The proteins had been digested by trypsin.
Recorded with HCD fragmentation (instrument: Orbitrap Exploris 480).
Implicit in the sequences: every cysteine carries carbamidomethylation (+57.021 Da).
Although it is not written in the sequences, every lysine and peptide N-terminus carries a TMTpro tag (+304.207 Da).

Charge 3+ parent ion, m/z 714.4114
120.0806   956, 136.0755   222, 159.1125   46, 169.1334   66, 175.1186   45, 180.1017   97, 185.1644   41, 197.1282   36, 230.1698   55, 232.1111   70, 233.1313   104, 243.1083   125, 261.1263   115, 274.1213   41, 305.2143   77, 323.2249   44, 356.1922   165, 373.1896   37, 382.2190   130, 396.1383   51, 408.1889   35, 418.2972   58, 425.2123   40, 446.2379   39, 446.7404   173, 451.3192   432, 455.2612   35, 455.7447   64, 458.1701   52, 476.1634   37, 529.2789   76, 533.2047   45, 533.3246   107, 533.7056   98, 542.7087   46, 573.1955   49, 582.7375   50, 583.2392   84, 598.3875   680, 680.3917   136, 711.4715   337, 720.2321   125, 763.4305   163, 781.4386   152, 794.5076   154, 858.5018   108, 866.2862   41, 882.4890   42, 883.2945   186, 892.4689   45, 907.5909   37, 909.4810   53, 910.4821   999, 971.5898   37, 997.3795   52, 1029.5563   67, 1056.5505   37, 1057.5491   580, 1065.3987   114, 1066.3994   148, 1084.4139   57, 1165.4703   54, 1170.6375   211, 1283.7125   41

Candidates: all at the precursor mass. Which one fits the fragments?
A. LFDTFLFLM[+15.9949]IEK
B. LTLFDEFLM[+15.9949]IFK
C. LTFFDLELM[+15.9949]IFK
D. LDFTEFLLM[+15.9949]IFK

Choose D, LDFTEFLLM[+15.9949]IFK.

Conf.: near certain, 99%
Assigned peaks: 120.0806 is imm. F | 233.1313 is internal LM[+15.9949]-CO | 261.1263 is internal LM[+15.9949] | 305.2143 is tag ion | 418.2972 is b1 | 451.3192 is y1 | 533.3246 is b2 | 598.3875 is y2 | 680.3917 is b3 | 711.4715 is y3 | 763.4305 is b4-H2O | 781.4386 is b4 | 794.5076 is y4-CH4SO | 858.5018 is y4 | 882.4890 is a5 | 892.4689 is b5-H2O | 907.5909 is y5-CH4SO | 910.4821 is b5 | 971.5898 is y5 | 1029.5563 is a6 | 1057.5491 is b6 | 1170.6375 is b7 | 1283.7125 is b8